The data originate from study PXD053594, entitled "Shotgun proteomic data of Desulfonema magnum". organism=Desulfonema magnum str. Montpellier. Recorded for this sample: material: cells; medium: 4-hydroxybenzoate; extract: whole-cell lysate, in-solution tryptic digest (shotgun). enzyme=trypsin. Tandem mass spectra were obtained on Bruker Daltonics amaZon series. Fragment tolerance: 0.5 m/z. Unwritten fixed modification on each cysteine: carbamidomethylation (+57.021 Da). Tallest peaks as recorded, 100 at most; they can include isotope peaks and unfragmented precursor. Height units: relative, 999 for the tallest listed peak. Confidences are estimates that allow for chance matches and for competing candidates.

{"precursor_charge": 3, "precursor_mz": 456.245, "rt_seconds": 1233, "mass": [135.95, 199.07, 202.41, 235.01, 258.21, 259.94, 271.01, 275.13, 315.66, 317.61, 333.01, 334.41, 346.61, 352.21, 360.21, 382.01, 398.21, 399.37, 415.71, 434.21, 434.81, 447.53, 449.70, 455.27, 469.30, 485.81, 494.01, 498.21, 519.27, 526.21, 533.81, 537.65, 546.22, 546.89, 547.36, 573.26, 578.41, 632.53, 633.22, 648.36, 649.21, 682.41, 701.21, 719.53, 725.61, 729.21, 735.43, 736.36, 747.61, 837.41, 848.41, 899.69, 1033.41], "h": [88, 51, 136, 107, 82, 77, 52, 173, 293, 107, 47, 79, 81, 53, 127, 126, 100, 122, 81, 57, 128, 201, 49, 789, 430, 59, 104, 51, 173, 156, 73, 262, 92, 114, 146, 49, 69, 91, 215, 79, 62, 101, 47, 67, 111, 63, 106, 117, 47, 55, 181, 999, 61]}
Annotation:
y2 +KK: 275.13
y4 +DE: 519.27
y5 +E: 648.36
y6 +S: 735.43
y7++ +Y: 449.70
b3 +RLQ: 398.21
b4 +A: 469.30
b6++ +YS: 360.21
b7 +E: 848.41
b9++ +DE: 546.89
y2-NH3: 258.21
y5-H2O++: 315.66
b7-H2O++: 415.71
Top candidate: RLQAYSEDEKK - firm
PTMs: none; Elemental formula: C58H95N17O21; Calculated mass: 1365.6888 Da; Matched intensity: 27%; Precursor neutral mass: 1365.713 Da